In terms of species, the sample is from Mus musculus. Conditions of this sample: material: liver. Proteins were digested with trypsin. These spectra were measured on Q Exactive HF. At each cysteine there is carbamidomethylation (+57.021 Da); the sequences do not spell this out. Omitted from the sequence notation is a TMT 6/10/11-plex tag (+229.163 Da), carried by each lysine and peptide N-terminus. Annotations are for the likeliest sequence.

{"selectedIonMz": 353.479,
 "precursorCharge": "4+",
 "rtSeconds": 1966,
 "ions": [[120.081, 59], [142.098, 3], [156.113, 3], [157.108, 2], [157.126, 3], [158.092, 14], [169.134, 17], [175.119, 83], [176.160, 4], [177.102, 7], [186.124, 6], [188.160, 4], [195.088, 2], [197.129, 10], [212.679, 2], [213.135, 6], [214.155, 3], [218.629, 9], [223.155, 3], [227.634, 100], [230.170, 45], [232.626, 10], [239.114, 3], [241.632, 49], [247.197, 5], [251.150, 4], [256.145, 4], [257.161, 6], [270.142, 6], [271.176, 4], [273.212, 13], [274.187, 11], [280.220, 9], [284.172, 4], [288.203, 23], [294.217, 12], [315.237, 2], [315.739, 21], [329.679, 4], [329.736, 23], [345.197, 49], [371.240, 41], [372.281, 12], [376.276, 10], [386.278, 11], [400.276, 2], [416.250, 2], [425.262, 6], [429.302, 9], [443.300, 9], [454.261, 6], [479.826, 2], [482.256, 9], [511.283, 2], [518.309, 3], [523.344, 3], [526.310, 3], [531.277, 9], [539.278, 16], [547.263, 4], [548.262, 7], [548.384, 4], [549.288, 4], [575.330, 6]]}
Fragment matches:
mz,ion
175.12,y1
288.20,y2
425.26,y3
213.14,y3^2
526.31,y4
294.22,b1^2
329.74,b2^2
386.28,b3^2
443.30,b4^2
157.11,y1-H2O
158.09,y1-NH3
271.18,y2-NH3
230.17,intact tag
Leading candidate: KALNTHLR
P(correct): 0.99
Next best: n/a
Calculated mass: 1409.8873 Da
Matched intensity: 29%
Backbone bonds with an ion: 7 of 7
Protein's organism: Mus musculus
Likely interfering peptide: DHGFPVR [z=3] - y2 274.19, y3 371.24, b2 482.26, y4 518.31, b3 539.28, y5 575.33